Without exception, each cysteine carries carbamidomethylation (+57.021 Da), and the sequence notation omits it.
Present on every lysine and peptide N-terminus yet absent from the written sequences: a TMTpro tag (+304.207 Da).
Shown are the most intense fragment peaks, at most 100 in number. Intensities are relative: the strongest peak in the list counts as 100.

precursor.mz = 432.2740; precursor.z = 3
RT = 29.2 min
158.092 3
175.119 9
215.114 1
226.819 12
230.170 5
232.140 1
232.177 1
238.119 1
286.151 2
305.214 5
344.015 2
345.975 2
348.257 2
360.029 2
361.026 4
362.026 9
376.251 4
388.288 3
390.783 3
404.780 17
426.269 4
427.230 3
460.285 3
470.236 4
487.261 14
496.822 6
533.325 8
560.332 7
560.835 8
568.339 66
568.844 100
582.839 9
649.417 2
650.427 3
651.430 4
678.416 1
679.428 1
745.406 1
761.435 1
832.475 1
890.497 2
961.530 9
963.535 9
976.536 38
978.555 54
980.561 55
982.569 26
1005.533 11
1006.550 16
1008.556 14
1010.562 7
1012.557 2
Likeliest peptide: AKPSAGR
Estimated probability: 0.90
Close rivals: none in contention
PTMs: only the fixed ones
Matched intensity: 13%
Bonds covered: 5 of 6
Protein match: Bdellovibrio beta-sandwich domain-containing protein (Bd1369, Q6MN91)
Position in protein: 80-86
Taxon: Bdellovibrio bacteriovorus
Neutral mass: 1293.800 Da
Residues the ladder does not order: P3-S4
Peaks accounted for:
175.119: y1
232.140: y2
487.261: y5
460.285: y6^2
376.251: b1
404.780: b2^2
496.822: b4^2
158.092: y1-17
215.114: y2-17
286.151: y3-17
470.236: y5-17
348.257: a1
426.269: parent-18^3
305.214: cleaved tag

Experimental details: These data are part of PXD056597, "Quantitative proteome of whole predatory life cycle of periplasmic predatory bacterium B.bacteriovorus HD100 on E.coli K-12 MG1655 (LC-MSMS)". Organism(s): Bdellovibrio bacteriovorus HD100. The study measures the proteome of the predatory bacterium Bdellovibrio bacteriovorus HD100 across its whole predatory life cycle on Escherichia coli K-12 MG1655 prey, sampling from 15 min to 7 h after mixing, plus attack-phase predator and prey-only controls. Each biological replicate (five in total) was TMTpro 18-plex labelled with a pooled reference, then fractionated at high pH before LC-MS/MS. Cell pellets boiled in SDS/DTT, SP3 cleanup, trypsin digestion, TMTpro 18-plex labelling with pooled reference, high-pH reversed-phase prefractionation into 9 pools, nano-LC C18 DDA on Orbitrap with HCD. Sample conditions: strain: HD100 and K-12 MG1655; material: cell pellet; genotype: wild type; medium: Ca/HEPES buffer. Digestion of the proteins employed trypsin. Acquired on Orbitrap Fusion Lumos.